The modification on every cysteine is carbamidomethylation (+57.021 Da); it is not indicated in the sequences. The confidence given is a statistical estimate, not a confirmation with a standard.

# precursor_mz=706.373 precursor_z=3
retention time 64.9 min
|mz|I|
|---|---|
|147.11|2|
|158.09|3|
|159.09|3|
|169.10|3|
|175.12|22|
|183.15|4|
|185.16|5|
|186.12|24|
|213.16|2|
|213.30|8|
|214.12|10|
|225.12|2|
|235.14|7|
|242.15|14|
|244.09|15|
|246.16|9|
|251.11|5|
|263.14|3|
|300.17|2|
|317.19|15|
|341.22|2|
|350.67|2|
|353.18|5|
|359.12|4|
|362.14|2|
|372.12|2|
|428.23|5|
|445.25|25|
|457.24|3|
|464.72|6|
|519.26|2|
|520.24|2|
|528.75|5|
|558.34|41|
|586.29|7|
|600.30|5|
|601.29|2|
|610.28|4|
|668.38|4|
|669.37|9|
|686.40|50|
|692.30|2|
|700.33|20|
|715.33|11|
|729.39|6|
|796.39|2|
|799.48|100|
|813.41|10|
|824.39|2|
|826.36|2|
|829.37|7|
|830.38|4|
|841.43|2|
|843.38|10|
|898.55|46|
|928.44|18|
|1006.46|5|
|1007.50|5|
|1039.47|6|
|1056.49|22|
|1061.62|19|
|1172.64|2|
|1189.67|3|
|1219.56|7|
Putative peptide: NVKDENIDQYVIQLQAAR (confidence 99%)
PTMs: none; Chemical formula: C91H149N27O31; Theoretical neutral mass: 2116.0913 Da; Bonds covered: 15 of 17; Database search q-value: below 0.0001; Source protein: Ras GTPase-activating-like protein IQGAP1 (DPMN_106592, A0A9D4K591); Protein's organism: Dreissena polymorpha; Neutral mass: 2116.097 Da; Order not shown by the fragments: N1-V2, K3-D4
Fragment ions:
799.48: y(7)
686.40: y(6)
898.55: y(8)
558.34: y(5)
445.25: y(4)
186.12: a(2)
1056.49: b(9)
175.12: y(1)
700.33: b(6)
1061.62: y(9)
928.44: b(8)
244.09: internal EN
317.19: y(3)
242.15: internal IQ
214.12: b(2)
813.41: b(7)
669.37: y(6)-NH3
246.16: y(2)
586.29: b(5)
1219.56: b(10)
235.14: internal YV-CO
1039.47: b(9)-NH3
464.72: b(8)^2+
428.23: y(4)-NH3
185.16: internal VI-CO
528.75: b(9)^2+
610.28: b(10)^2+
359.12: internal DEN
263.14: internal YV
457.24: b(4)
1189.67: y(10)
158.09: y(1)-NH3
520.24: b(9)-NH3^2+
300.17: y(3)-NH3
1172.64: y(10)-NH3
796.39: b(7)-NH3
350.67: b(6)^2+
341.22: internal VIQ
213.16: internal VI

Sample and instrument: The biological material was derived from Dreissena polymorpha. enzyme=trypsin. These spectra were measured on Q Exactive HF.